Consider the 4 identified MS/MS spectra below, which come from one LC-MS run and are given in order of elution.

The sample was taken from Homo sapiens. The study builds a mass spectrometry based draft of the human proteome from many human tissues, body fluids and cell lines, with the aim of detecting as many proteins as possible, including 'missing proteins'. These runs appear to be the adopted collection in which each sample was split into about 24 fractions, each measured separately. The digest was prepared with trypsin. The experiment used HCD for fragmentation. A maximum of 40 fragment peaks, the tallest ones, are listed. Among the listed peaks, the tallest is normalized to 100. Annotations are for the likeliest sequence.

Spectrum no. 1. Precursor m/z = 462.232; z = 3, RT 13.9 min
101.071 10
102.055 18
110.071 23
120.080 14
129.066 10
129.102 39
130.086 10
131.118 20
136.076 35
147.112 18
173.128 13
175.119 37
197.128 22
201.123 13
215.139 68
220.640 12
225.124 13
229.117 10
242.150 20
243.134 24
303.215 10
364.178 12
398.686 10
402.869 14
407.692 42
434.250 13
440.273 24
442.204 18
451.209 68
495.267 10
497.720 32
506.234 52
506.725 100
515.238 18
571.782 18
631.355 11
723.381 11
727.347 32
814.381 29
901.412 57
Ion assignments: [(175.119, "y1"), (303.215, "y2"), (440.273, "y3"), (220.640, "y3++"), (727.347, "y6"), (364.178, "y6++"), (814.381, "y7"), (407.692, "y7++"), (901.412, "y8"), (451.209, "y8++"), (515.238, "y9++"), (571.782, "y10++"), (243.134, "b2"), (398.686, "y7-H2O++"), (442.204, "y8-H2O++"), (506.234, "y9-H2O++"), (506.725, "y9-NH3++"), (225.124, "b2-H2O"), (102.055, "a1"), (215.139, "a2"), (242.150, "int(LQ)"), (101.071, "imm Q"), (110.071, "imm H")]
What it could be: {"ELLQSSGDN[Deamidated]HKR": "99%"}
Molecular formula: C56H93N19O22
Theoretical neutral mass: 1383.6743 Da
Bond coverage: 8 of 11
Protein match: Protein mono-ADP-ribosyltransferase PARP16 (PARP16, Q8N5Y8)
Residues whose order the peaks leave open: E1-L2, G7-N9

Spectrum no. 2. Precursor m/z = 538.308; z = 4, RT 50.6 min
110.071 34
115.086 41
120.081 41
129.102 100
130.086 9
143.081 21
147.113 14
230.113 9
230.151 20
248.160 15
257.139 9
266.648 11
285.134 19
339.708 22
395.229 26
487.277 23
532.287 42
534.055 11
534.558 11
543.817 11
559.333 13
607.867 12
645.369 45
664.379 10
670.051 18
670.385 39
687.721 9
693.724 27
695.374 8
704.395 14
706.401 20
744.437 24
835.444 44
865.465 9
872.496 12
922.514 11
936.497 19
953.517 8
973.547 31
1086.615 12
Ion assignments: [(147.113, "y1"), (248.160, "y2"), (395.229, "y3"), (532.287, "y4"), (266.648, "y4++"), (645.369, "y5"), (744.437, "y6"), (872.496, "y7"), (973.547, "y8"), (487.277, "y8++"), (1086.615, "y9"), (543.817, "y9++"), (607.867, "y10++"), (670.051, "y16+++"), (693.724, "y17+++"), (143.081, "b2"), (559.333, "b5"), (706.401, "b6"), (835.444, "b7"), (936.497, "b8"), (129.102, "y1-H2O"), (130.086, "y1-NH3"), (230.151, "y2-H2O"), (922.514, "y15-NH3++"), (695.374, "b12-NH3++"), (115.086, "a2"), (534.055, "p-NH3++++"), (230.113, "int(TQ)"), (257.139, "int(HF-CO)"), (285.134, "int(HF)"), (110.071, "imm H"), (120.081, "imm F"), (670.385, "y16+++ isotope")]
What it could be: {"AAFRLFETKITQVLHFTK": "99%"}
Molecular formula: C102H160N26O25
Theoretical neutral mass: 2149.2048 Da
Bond coverage: 15 of 17
Residues whose order the peaks leave open: F3-L5

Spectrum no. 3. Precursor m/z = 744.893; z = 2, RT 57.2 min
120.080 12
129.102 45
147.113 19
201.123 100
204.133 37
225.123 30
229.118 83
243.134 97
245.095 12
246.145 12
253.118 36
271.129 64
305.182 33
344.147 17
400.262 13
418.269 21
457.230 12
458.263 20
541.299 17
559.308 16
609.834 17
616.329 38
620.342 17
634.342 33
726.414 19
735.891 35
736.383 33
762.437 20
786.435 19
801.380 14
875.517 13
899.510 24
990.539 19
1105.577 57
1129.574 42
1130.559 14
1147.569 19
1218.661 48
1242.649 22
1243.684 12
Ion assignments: [(147.113, "y1"), (204.133, "y2"), (305.182, "y3"), (418.269, "y4"), (634.342, "y6"), (762.437, "y7"), (875.517, "y8"), (990.539, "y9"), (1105.577, "y10"), (1218.661, "y11"), (609.834, "y11++"), (271.129, "b2"), (129.102, "y1-H2O"), (400.262, "y4-H2O"), (616.329, "y6-H2O"), (253.118, "b2-H2O"), (243.134, "a2"), (735.891, "p-H2O++"), (736.383, "p-NH3++"), (201.123, "int(LD-CO)"), (229.118, "int(LD)"), (344.147, "int(LDD)"), (457.230, "int(LLDD)"), (458.263, "int(LKSE)")]
What it could be: {"[Acetyl]-DLLDDLKSELTGK": "99%"}
Molecular formula: C64H109N15O25
Theoretical neutral mass: 1487.7719 Da
Bond coverage: 10 of 12
Protein match: Annexin A5 (ANXA5, P08758)
Residues whose order the peaks leave open: D1-L2, S8-E9

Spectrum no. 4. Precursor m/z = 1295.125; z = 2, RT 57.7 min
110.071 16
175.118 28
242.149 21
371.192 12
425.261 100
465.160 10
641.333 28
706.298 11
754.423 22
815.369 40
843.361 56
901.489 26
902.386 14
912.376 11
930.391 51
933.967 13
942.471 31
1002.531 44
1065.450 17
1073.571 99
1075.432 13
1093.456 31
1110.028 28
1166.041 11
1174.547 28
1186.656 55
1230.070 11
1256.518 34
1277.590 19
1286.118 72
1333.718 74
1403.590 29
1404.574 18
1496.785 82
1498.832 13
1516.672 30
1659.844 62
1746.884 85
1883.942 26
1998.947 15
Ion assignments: [(175.118, "y1"), (425.261, "y3"), (641.333, "y5"), (754.423, "y6"), (901.489, "y7"), (1002.531, "y8"), (1073.571, "y9"), (1186.656, "y10"), (1333.718, "y11"), (1496.785, "y12"), (1659.844, "y13"), (1746.884, "y14"), (1883.942, "y15"), (942.471, "y15++"), (1998.947, "y16"), (1110.028, "y18++"), (1174.547, "y19++"), (242.149, "b2"), (371.192, "b3"), (706.298, "b6"), (843.361, "b7"), (930.391, "b8"), (1093.456, "b9"), (1256.518, "b10"), (1403.590, "b11"), (1516.672, "b12"), (933.967, "y15-NH3++"), (1166.041, "y19-NH3++"), (1230.070, "y20-NH3++"), (912.376, "b8-H2O"), (1075.432, "b9-H2O"), (815.369, "a7"), (1286.118, "p-H2O++"), (465.160, "int(EGYD)"), (110.071, "imm H")]
What it could be: {"LQEGYDHSYYFIATFITDHIR": "99%"}
Molecular formula: C121H169N29O35
Theoretical neutral mass: 2588.2336 Da
Bond coverage: 16 of 20
Protein match: S-formylglutathione hydrolase (ESD, P10768)
Residues whose order the peaks leave open: L1-Q2, G4-Y5, T17-D18, H19-I20